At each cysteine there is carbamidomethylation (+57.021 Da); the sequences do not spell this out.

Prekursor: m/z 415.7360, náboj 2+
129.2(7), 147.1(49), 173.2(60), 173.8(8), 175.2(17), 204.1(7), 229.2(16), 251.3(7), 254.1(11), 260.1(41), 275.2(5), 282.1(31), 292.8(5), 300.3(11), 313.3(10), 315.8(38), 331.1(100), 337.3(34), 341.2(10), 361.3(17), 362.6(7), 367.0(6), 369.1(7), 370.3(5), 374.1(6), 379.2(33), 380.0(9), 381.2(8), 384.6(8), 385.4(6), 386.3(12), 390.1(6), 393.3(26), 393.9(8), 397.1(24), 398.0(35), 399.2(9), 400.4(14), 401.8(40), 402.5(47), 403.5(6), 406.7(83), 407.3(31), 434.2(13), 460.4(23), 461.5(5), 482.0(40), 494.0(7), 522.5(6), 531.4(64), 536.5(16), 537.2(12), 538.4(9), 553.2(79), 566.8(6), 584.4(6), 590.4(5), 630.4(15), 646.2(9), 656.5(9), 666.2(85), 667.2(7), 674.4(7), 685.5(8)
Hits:
1. EAVEAALK | 99%
Molecular formula: C36H63N9O13
Precursor mass error: +3.5 ppm
Explained intensity: 42%
Backbone bonds with an ion: 6 of 7
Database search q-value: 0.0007
Protein match: RNA-binding protein, putative (30M24.225, Q586R7)
Position in protein: 171-178
Observed mass: 829.457 Da
Residues whose order the peaks leave open: E1-A2
Labelled peaks:
129.2(7) y1-H2O, 147.1(49) y1, 173.2(60) a2, 173.8(8) ?, 175.2(17) ?, 204.1(7) ?, 229.2(16) ?, 251.3(7) ?, 254.1(11) ?, 260.1(41) y2, 275.2(5) ?, 282.1(31) b3-H2O, 292.8(5) ?, 300.3(11) b3, 313.3(10) y3-H2O, 315.8(38) y6²⁺, 331.1(100) y3, 337.3(34) ?, 341.2(10) ?, 361.3(17) ?, 362.6(7) ?, 367.0(6) ?, 369.1(7) ?, 370.3(5) ?, 374.1(6) ?, 379.2(33) ?, 380.0(9) ?, 381.2(8) ?, 384.6(8) ?, 385.4(6) ?, 386.3(12) ?, 390.1(6) ?, 393.3(26) ?, 393.9(8) ?, 397.1(24) ?, 398.0(35) ?, 399.2(9) ?, 400.4(14) ?, 401.8(40) ?, 402.5(47) y4, 403.5(6) y4+i, 406.7(83) prec-H2O²⁺, 407.3(31) ?, 434.2(13) ?, 460.4(23) ?, 461.5(5) ?, 482.0(40) ?, 494.0(7) ?, 522.5(6) ?, 531.4(64) y5, 536.5(16) ?, 537.2(12) ?, 538.4(9) ?, 553.2(79) ?, 566.8(6) ?, 584.4(6) ?, 590.4(5) ?, 630.4(15) y6, 646.2(9) ?, 656.5(9) ?, 666.2(85) ?, 667.2(7) ?, 674.4(7) ?, 685.5(8) ?

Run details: Source species: Trypanosoma brucei. The study examines whether the Trypanosoma brucei zinc-finger protein UMSBP2 acts as a chromatin remodeler. Proteins binding UMSBP2 were captured from cell lysate on an affinity column carrying UMSBP2, eluted with high salt, separated by SDS-PAGE, and gel bands were identified by LC-MS/MS. Experimental condition: material: cell lysate; treatment: affinity pull-down with TbUMSBP2 bait; extract: high-salt eluate, SDS-PAGE gel band, tryptic digest. The peptides come from proteins digested with trypsin. Tandem mass spectra were obtained on LTQ Orbitrap by means of CID fragmentation. Low-resolution MS/MS; allow 0.5 m/z on fragment masses.